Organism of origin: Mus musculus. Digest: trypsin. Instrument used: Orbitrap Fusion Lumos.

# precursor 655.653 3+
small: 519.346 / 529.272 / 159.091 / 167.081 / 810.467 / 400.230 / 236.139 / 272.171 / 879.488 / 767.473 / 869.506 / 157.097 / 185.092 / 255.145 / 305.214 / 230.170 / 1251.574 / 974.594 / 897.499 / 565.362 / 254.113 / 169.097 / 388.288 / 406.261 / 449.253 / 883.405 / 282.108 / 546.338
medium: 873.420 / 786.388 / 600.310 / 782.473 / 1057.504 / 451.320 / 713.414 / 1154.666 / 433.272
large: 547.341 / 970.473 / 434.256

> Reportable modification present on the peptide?
Yes. To be listed: a TMTpro tag on the N-terminus and phosphorylation on S4.

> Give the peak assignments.
272.17: y2 +PR | 400.23: y3 +Q | 529.27: y4 +E | 600.31: y5 +A | 786.39: y6 +W | 873.42: y7 +S | 970.47: y8 +P | 1057.50: y9 +S | 434.26: b1 +[TMTpro]-E | 547.34: b2 +L | 255.15: y2-NH3 | 713.41: b4-H3PO4 | 810.47: b5-H3PO4 | 897.50: b6-H3PO4 | 406.26: a1 | 519.35: a2 | 157.10: internal PS-CO | 167.08: internal PS-H2O | 185.09: internal PS | 159.09: imm W | 305.21: intact tag

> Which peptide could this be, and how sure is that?
#1 [TMTpro]-ELPS[Phospho]PSPSWAEQPR - 0.95

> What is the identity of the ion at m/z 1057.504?
m/z 1057.504 is labelled y9, which refers to the last 9 residues (SPSWAEQPR), charge 1+.

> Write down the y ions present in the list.
y2, y3, y4, y5, y6, y7, y8 and y9.